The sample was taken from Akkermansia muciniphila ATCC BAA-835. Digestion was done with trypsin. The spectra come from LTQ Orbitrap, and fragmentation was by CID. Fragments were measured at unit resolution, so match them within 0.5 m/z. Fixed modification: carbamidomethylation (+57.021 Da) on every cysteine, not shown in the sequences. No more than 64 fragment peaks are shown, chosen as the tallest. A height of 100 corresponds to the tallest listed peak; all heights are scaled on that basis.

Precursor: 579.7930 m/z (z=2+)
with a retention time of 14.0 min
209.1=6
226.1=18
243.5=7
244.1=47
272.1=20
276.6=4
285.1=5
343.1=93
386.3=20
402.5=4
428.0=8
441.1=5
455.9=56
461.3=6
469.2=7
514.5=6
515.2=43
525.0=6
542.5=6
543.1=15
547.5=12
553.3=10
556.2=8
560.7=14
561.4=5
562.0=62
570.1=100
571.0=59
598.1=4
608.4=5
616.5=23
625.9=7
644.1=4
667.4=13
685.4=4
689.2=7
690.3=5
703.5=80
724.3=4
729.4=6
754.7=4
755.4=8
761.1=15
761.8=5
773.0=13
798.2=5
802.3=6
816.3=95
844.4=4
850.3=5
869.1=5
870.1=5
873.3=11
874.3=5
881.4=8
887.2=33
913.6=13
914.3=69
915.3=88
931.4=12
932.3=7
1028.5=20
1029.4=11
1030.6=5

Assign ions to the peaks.
b2-H2O: 226.1
b2: 244.1
y2: 272.1
b3: 343.1
y3: 386.3
b4: 455.9
y4: 515.2
b5: 543.1
y5-H2O: 598.1
y5: 616.5
b6: 644.1
y6: 703.5
b7-H2O: 755.4
y7-H2O: 798.2
y7: 816.3
b8: 887.2
y8: 915.3

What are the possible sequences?
NEVLSTENPR
Posterior probability: 99%

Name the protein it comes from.
Protein translocase subunit SecA (secA, B2UPV6), residues 809 to 818.